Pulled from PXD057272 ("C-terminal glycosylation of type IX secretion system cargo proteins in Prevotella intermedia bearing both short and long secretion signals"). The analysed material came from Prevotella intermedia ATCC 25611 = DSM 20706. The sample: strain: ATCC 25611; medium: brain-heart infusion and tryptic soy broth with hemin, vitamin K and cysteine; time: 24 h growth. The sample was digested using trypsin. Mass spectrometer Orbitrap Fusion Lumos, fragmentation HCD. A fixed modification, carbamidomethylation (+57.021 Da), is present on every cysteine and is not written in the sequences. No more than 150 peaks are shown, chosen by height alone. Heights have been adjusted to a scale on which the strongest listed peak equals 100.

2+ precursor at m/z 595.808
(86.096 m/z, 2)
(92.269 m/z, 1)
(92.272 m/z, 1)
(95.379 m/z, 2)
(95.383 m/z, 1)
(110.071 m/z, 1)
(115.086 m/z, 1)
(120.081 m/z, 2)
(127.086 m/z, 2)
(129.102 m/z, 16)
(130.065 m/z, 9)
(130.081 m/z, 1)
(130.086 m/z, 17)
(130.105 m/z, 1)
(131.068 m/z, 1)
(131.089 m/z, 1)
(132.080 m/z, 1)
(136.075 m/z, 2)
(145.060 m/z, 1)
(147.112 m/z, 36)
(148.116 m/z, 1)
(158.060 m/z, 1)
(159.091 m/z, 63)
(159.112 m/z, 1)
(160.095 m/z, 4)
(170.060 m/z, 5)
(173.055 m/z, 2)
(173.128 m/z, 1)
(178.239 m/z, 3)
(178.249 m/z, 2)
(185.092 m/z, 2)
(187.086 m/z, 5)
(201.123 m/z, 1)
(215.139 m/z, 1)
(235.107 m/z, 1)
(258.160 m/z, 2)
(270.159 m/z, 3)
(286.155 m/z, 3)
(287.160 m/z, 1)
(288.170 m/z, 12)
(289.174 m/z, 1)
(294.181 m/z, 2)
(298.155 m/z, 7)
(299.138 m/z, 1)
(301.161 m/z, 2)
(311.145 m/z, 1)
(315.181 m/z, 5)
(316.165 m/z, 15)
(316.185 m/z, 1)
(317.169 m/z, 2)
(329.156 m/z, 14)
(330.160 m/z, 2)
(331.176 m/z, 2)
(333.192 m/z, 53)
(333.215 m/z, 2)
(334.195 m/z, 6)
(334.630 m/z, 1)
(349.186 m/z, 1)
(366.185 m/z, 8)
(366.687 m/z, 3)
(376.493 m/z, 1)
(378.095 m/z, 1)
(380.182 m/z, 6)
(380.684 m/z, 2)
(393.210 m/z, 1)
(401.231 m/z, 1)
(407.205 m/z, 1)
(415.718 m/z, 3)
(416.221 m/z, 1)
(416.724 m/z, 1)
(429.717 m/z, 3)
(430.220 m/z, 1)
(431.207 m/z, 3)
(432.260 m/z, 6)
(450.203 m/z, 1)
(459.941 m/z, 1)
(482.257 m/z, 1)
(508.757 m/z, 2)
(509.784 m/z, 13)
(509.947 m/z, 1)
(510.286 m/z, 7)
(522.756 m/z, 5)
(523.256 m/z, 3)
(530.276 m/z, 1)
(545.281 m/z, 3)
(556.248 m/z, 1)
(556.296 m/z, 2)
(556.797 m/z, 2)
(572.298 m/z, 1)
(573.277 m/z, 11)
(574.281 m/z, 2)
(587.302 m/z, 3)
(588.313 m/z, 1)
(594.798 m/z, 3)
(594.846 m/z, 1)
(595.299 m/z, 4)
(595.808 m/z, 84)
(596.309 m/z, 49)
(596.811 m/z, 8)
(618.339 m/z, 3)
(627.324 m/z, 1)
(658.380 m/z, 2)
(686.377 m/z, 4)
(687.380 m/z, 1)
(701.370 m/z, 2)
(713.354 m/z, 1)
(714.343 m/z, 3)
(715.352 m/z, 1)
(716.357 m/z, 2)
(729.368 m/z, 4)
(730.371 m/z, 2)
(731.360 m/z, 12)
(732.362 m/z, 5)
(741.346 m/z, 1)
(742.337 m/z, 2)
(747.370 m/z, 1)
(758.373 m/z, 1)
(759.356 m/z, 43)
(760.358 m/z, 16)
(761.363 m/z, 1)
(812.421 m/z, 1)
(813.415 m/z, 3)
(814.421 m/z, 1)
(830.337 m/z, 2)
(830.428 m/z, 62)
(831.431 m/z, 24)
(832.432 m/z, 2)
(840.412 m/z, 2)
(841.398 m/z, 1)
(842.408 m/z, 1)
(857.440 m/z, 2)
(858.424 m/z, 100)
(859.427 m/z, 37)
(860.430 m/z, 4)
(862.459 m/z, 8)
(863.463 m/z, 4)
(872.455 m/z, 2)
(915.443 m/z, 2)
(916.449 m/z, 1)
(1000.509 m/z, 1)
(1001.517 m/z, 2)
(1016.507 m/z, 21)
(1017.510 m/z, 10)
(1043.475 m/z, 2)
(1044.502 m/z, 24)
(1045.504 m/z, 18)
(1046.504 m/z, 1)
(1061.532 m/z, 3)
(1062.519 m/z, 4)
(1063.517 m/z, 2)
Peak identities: 147.11 y1+, 333.19 y2+, 432.26 y3+, 618.34 y4+, 862.46 y6+, 509.78 y7++, 173.06 b2+, 329.16 b3+, 573.28 b5+, 759.36 b6+, 380.18 b6++, 858.42 b7+, 429.72 b7++, 1044.50 b8+, 522.76 b8++, 129.10 y1-H2O+, 130.09 y1-NH3+, 315.18 y2-H2O+, 316.17 y2-NH3+, 311.15 b3-H2O+, 556.25 b5-NH3+, 741.35 b6-H2O+, 840.41 b7-H2O+, 841.40 b7-NH3+, 145.06 a2+, 301.16 a3+, 545.28 a5+, 731.36 a6+, 830.43 a7+, 1016.51 a8+, 595.81 precursor++, 258.16 int. WV-CO, 286.16 int. WV, 401.23 int. RPF, 431.21 int. PFW, 530.28 int. PFWV, 716.36 int. PFWVW, 120.08 imm F, 159.09 imm W, 131.09 y1-NH3+ isotope, 148.12 y1+ isotope, 160.10 imm W isotope, 287.16 int. WV isotope, 316.19 y2-H2O+ isotope, 317.17 y2-NH3+ isotope, 330.16 b3+ isotope, 334.20 y2+ isotope, 380.68 b6++ isotope, 430.22 b7++ isotope, 510.29 y7++ isotope, 523.26 b8++ isotope, 574.28 b5+ isotope, 596.31 precursor++ isotope, 596.81 precursor++ 2nd isotope, 732.36 a6+ isotope, 760.36 b6+ isotope, 761.36 b6+ 2nd isotope, 831.43 a7+ isotope, 832.43 a7+ 2nd isotope, 842.41 b7-NH3+ isotope, 859.43 b7+ isotope, 860.43 b7+ 2nd isotope, 863.46 y6+ isotope, 1017.51 a8+ isotope, 1045.50 b8+ isotope, 1046.50 b8+ 2nd isotope
Assignment: GDRPFWVWK (almost certain)
PTMs: none | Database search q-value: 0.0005 | Order not shown by the fragments: G1-D2, P4-F5